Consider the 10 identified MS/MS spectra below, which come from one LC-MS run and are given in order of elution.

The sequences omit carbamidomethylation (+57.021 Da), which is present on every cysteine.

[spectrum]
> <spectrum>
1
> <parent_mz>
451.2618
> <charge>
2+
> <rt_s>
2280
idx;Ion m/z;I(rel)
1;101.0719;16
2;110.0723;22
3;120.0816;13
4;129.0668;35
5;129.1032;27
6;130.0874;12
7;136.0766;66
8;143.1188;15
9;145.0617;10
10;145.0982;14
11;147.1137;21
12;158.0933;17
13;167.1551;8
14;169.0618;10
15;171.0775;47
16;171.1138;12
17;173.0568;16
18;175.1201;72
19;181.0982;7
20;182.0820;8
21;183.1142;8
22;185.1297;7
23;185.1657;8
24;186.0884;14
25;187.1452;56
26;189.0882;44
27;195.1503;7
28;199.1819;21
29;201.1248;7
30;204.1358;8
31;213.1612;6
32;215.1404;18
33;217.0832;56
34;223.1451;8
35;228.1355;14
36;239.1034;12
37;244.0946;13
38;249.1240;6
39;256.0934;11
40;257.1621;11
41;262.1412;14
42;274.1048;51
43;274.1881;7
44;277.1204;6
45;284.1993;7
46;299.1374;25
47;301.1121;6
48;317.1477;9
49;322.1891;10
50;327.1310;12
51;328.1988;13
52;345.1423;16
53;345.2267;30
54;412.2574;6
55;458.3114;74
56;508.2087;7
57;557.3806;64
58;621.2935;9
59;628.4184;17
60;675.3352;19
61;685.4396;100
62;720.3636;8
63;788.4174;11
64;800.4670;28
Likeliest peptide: TDGAVIAVR
Chance of being right: 99%
Intensity explained: 59%; Source protein: Ssz1p (SSZ1, Q5A678)
Labelled peaks:
- int GA-CO, 101.07
- int GA, 129.07
- int AV-CO, 143.12
- int DG-CO, 145.06
- y1-NH3, 158.09
- int AV, 171.11
- int DG, 173.06
- y1, 175.12
- int IA, 185.13
- int VI-CO, 185.17
- a2, 189.09
- int VI, 213.16
- b2, 217.08
- int GAV, 228.14
- int DGA, 244.09
- b3-H2O, 256.09
- y2-NH3, 257.16
- b3, 274.10
- y2, 274.19
- int AVI, 284.20
- a4, 317.15
- b4-H2O, 327.13
- y3-NH3, 328.20
- b4, 345.14
- y3, 345.23
- y4, 458.31
- y5, 557.38
- y6, 628.42
- y7, 685.44
- y8, 800.47

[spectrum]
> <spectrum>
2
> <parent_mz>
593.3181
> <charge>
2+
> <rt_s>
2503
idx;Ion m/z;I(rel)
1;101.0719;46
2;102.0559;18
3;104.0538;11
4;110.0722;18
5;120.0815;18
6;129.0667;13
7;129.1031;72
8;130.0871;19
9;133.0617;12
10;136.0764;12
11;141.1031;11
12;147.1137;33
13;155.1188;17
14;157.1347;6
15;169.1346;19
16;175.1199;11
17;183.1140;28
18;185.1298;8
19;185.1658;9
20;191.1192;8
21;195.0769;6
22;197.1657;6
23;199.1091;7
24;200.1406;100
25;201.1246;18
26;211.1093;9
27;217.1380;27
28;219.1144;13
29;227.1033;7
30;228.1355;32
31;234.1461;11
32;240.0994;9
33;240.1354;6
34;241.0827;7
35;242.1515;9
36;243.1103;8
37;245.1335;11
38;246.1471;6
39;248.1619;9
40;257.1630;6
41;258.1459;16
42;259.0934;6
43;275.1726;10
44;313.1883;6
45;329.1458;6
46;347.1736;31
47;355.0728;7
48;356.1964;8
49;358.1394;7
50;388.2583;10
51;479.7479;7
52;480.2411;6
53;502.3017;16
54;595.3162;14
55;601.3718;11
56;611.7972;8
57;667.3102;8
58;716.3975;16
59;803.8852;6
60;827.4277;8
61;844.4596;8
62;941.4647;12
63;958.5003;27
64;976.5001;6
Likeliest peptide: NLNQDVNLQK
Chance of being right: 99%
Intensity explained: 49%; Source protein: Nucleoporin Nup120/160 beta-propeller domain-containing protein (CAALFM_C401660WA, A0A1D8PLF7)
Labelled peaks:
- imm Q, 101.07
- y1-H2O, 129.10
- y1-NH3, 130.09
- y1, 147.11
- a2, 200.14
- b2-NH3, 211.11
- b2, 228.14
- y2-H2O, 257.16
- y2-NH3, 258.15
- y2, 275.17
- int DVN, 329.15
- int LNQ, 356.20
- int NQD, 358.14
- y3, 388.26
- y4, 502.30
- y5, 601.37
- b6-NH3, 667.31
- y6, 716.40
- y7-NH3, 827.43
- y7, 844.46
- y8, 958.50

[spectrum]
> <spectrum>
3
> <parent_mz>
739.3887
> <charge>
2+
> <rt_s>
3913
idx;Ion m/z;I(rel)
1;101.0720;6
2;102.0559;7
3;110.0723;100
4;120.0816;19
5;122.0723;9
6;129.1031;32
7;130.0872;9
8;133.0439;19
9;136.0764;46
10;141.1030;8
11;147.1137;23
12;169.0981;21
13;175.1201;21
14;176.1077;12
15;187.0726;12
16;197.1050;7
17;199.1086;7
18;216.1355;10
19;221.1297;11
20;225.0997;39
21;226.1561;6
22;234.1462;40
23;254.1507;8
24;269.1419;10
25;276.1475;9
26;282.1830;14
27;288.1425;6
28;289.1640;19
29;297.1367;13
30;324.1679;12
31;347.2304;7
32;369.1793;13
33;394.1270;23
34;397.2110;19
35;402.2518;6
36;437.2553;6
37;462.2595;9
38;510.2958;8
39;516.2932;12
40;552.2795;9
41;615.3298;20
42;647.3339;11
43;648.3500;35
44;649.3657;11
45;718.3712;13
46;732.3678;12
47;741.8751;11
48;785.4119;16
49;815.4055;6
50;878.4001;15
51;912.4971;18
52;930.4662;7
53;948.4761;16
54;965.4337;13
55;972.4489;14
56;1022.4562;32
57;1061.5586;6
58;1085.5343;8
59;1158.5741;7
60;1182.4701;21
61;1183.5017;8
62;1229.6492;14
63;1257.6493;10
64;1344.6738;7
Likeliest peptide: FTPALYHPNVYR
Chance of being right: 99%
Intensity explained: 33%; Source protein: SCF E2 ubiquitin-protein ligase catalytic subunit (CDC34, Q5AH09)
Labelled peaks:
- imm H, 110.07
- imm F, 120.08
- imm Y, 136.08
- y1, 175.12
- a2, 221.13
- int PAL, 282.18
- y3, 437.26
- y10(2+), 615.33
- y5, 648.35
- y6, 785.41
- y7, 948.48
- y8, 1061.56
- y10, 1229.65

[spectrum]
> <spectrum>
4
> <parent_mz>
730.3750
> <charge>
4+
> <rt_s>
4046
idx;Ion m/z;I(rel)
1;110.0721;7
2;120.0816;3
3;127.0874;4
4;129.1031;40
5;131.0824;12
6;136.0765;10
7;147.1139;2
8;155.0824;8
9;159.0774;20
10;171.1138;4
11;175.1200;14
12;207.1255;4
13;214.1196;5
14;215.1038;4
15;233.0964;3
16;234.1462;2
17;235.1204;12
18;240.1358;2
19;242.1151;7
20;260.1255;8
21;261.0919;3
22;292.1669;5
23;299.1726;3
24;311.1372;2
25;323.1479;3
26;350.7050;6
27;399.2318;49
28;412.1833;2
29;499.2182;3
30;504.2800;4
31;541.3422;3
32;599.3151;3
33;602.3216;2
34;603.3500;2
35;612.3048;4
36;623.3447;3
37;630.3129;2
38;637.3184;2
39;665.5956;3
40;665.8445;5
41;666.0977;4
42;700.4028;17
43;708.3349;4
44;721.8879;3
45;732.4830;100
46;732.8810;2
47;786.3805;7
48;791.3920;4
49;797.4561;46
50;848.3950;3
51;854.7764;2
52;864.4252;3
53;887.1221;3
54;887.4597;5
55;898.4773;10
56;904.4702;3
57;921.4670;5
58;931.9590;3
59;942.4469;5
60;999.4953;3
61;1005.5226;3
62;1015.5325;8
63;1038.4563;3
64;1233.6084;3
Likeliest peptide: SATPGSSTSIPHPHVTSADYKPPVTIDR
Chance of being right: 90%
Intensity explained: 53%; Source protein: Uncharacterized protein (CAALFM_C404130WA, Q5A5V4)
Labelled peaks:
- imm H, 110.07
- int PG-CO, 127.09
- a2, 131.08
- imm Y, 136.08
- int PG, 155.08
- b2, 159.08
- y1, 175.12
- int PH-CO, 207.13
- int PH, 235.12
- b3-H2O, 242.12
- b3, 260.13
- int YK, 292.17
- y6(2+), 350.71
- y7(2+), 399.23
- y4, 504.28
- y16(3+), 599.32
- y10(2+), 602.32
- y5, 603.35
- int PPVTID, 623.34
- y25(4+), 665.60
- y25(4+) isotope, 665.84
- y25(4+) 2nd isotope, 666.10
- y6, 700.40
- y7, 797.46
- y24(3+), 854.78
- y25(3+), 887.12
- y25(3+) isotope, 887.46
- y16(2+), 898.48
- y18(2+), 1015.53

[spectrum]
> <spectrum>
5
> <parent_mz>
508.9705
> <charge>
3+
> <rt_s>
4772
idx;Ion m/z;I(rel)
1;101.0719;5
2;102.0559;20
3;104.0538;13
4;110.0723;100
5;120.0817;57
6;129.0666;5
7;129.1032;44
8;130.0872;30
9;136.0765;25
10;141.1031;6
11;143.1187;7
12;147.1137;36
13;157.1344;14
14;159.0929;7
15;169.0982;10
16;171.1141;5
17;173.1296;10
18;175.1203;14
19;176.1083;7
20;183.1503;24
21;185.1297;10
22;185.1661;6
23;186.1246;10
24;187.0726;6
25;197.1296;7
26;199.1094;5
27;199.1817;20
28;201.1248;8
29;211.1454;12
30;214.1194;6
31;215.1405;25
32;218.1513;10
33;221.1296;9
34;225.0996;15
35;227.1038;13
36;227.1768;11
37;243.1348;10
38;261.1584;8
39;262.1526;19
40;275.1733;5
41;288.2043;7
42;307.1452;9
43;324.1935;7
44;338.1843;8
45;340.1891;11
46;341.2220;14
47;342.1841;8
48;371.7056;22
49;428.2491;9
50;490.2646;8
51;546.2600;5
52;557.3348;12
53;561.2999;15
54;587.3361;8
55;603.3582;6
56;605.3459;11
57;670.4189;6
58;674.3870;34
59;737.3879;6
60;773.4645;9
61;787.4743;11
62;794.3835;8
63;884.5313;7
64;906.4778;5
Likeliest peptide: HSIPAVHLLPELAK
Chance of being right: 99%
Intensity explained: 39%; Source protein: Pheromone-processing carboxypeptidase KEX1 (KEX1, Q5AFP8)
Labelled peaks:
- imm E, 102.06
- imm H, 110.07
- y1-H2O, 129.10
- y1-NH3, 130.09
- y1, 147.11
- y2-NH3, 201.12
- y2, 218.15
- b2, 225.10
- b3, 338.18
- int LPE, 340.19
- b7(2+), 371.71
- b8(2+), 428.25
- y5, 557.33
- b6-H2O, 587.34
- b6, 605.35
- y6, 670.42
Likely interfering peptide: MPLLGSEIR/2 at m/z 508.29, with y1 175.12, y2 288.20, b3 342.18, y5 561.30, y6 674.39, y7 787.47, y8 884.53

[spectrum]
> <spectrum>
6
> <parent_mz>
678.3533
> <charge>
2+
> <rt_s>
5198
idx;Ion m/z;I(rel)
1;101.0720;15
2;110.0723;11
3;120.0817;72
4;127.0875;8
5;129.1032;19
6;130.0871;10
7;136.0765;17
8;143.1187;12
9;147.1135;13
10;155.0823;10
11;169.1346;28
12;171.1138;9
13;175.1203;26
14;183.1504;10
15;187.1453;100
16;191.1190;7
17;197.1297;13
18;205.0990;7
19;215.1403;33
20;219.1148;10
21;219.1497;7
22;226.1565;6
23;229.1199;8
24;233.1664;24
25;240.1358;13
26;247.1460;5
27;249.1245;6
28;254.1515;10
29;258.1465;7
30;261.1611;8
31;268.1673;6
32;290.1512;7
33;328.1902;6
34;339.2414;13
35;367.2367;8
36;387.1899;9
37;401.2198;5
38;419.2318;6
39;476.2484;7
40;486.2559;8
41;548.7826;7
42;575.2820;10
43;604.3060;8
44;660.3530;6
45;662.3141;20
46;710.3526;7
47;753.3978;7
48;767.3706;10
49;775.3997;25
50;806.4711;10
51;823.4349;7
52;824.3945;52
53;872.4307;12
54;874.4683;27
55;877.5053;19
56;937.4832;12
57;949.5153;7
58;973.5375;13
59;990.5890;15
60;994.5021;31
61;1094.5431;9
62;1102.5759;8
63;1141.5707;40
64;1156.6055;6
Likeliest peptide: TIFGIGYQTAER
Chance of being right: 99%
Intensity explained: 52%; Source protein: Small ribosomal subunit protein uS13m (CAALFM_CR08400CA, Q5A357)
Labelled peaks:
- imm Q, 101.07
- imm F, 120.08
- imm Y, 136.08
- int GI-CO, 143.12
- int GI, 171.11
- y1, 175.12
- a2, 187.15
- b2-H2O, 197.13
- int FG, 205.10
- b2, 215.14
- int IF-CO, 233.17
- int IF, 261.16
- b4-H2O, 401.22
- b4, 419.23
- y4, 476.25
- y5, 604.31
- y6, 767.37
- y7, 824.39
- y8, 937.48
- y9, 994.50
- y10, 1141.57

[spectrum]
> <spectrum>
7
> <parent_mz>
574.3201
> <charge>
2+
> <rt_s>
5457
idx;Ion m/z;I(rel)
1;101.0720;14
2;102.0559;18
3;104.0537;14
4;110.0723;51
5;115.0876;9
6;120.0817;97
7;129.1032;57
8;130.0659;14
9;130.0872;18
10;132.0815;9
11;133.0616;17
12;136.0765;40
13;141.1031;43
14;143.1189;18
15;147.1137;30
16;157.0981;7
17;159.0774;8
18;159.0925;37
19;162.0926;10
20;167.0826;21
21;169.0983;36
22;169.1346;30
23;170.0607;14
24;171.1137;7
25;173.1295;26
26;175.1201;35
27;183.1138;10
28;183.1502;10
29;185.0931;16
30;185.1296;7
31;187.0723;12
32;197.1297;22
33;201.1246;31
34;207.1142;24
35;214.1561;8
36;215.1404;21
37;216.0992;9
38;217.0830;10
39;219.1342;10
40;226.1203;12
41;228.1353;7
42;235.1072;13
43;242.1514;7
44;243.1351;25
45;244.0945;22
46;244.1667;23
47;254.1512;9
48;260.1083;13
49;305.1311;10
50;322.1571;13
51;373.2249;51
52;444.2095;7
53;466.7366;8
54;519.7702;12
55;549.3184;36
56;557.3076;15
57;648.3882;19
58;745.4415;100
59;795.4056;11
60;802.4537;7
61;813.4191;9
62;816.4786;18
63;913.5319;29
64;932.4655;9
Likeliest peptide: FSPAPVGFGLR
Chance of being right: 99%
Intensity explained: 32%; Source protein: Small ribosomal subunit protein uS5m (CAALFM_C110470WA, A0A1D8PEV9)
Labelled peaks:
- imm F, 120.08
- y1, 175.12
- a2, 207.11
- b2, 235.11
- int PVG, 254.15
- y7(2+), 373.22
- y5, 549.32
- y6, 648.39
- y7, 745.44
- y8, 816.48
- y9, 913.53

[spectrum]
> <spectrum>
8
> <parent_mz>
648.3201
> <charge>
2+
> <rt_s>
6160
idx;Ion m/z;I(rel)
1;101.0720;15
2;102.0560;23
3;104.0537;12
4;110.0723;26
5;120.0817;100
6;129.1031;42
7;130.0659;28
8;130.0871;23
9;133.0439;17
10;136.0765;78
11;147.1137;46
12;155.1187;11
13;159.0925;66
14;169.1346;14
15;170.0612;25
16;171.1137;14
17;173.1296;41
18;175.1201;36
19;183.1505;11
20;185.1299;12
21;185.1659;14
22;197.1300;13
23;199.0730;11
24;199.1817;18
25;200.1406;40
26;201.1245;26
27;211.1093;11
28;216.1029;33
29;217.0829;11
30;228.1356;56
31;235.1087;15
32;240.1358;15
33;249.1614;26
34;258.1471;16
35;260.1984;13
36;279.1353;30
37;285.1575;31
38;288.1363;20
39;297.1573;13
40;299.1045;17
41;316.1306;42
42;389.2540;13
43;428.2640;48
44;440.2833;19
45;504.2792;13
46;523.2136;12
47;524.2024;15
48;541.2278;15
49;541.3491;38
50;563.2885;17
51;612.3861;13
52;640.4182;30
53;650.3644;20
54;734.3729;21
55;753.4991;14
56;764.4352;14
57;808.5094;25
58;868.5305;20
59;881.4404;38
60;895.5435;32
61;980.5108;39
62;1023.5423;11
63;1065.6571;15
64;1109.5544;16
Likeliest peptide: WEVFTEDITR
Chance of being right: 99%
Intensity explained: 27%; Source protein: Serine/threonine-protein kinase CBK1 (CBK1, Q5AP53)
Labelled peaks:
- imm E, 102.06
- imm F, 120.08
- imm W, 159.09
- y1, 175.12
- a2, 288.14
- b2, 316.13
- y3, 389.25
- y4, 504.28
- y6, 734.37
- y7, 881.44
- y8, 980.51
- y9, 1109.55
Likely interfering peptide: NLGISPVPINLR/2 at m/z 646.89, with b2 228.14, b3 285.16, y5 612.39, y7 808.51, y8 895.54

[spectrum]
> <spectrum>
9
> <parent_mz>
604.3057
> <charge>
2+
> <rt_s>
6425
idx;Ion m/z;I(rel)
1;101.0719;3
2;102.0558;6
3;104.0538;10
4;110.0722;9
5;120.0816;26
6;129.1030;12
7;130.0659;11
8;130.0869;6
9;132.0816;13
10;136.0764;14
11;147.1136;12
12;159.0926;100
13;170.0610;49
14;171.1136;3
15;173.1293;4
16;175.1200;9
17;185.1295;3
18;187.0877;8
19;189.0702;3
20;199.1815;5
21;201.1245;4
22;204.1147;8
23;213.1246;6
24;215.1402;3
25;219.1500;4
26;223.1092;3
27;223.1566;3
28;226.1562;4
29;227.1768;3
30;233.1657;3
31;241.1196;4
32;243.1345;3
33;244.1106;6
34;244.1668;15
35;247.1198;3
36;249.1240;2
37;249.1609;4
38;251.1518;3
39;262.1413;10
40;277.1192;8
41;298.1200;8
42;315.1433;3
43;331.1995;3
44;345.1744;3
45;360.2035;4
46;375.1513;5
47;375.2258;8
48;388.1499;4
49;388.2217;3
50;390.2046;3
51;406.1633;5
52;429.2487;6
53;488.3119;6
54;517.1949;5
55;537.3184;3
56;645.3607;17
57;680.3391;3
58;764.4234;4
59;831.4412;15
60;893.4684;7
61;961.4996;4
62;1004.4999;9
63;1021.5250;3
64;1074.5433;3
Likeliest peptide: WQEFELLDK
Chance of being right: 99%
Intensity explained: 44%; Source protein: NADH-cytochrome b5 reductase (CAALFM_CR09110CA, A0A1D8PTX6)
Labelled peaks:
- imm Q, 101.07
- imm E, 102.06
- imm F, 120.08
- y1-H2O, 129.10
- y1-NH3, 130.09
- y1, 147.11
- imm W, 159.09
- y2, 262.14
- b2-NH3, 298.12
- b2, 315.14
- y3, 375.23
- int EFE-H2O, 388.15
- int FEL, 390.20
- int EFE, 406.16
- y4, 488.31
- y6, 764.42
- y7, 893.47
- y8-NH3, 1004.50
- y8, 1021.53

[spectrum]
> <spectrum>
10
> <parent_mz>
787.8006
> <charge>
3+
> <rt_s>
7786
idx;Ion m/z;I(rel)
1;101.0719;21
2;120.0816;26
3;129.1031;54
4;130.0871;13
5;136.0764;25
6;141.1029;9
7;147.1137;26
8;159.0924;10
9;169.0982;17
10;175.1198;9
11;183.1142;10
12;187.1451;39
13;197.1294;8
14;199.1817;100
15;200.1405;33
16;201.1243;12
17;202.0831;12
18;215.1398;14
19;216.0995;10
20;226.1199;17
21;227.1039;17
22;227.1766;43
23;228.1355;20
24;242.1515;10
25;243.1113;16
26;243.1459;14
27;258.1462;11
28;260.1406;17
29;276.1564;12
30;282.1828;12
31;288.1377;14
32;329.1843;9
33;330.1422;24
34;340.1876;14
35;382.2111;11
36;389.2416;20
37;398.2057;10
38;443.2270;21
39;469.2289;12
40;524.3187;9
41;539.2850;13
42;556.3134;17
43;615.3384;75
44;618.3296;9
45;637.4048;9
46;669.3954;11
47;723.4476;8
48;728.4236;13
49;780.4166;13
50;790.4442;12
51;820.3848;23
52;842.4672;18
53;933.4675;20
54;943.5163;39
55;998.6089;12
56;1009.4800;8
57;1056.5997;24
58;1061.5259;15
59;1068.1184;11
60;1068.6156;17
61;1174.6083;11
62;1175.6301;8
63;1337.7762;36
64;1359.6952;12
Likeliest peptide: LLSNQLLNKPAILTNLPELEK
Chance of being right: 99%
Intensity explained: 69%; Source protein: JAB1/MPN/MOV34 metalloenzyme domain-containing protein (CAALFM_C502660CA, Q5AG96)
Labelled peaks:
- imm Q, 101.07
- y1-H2O, 129.10
- y1-NH3, 130.09
- int PA-CO, 141.10
- y1, 147.11
- int PA, 169.10
- int LS-H2O, 183.11
- a2, 199.18
- int LN-CO, 200.14
- int LS, 201.12
- int SN, 202.08
- int TN, 216.10
- int PE, 227.10
- b2, 227.18
- int LN, 228.14
- int QL, 242.15
- int NQ, 243.11
- int NK, 243.15
- y2-H2O, 258.15
- y2, 276.16
- int PAI, 282.18
- int SNQ, 330.14
- int LPE, 340.19
- y3, 389.24
- int LSNQ, 443.23
- int PELE, 469.23
- b5-NH3, 539.29
- b5, 556.31
- y5, 615.34
- b6, 669.40
- y6, 728.42
- y7, 842.47
- y8, 943.52
- y9, 1056.60
- y19(2+), 1068.12
- y19(2+) isotope, 1068.62
- y12, 1337.78
Likely interfering peptide: TIGGALQISDNSELR/2 at m/z 787.42, with y1 175.12, b2 215.14, b4 329.18, y7 820.38, y8 933.47, y9 1061.53, y10 1174.61, y13 1359.70

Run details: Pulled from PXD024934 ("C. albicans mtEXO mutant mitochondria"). Material from Candida albicans was analysed. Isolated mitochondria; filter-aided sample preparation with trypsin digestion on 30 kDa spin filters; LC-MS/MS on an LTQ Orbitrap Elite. Conditions of this sample: material: isolated mitochondria; extract: FASP trypsin digest. The enzyme used for digestion was trypsin. Instrument: LTQ Orbitrap Elite (fragmentation by HCD).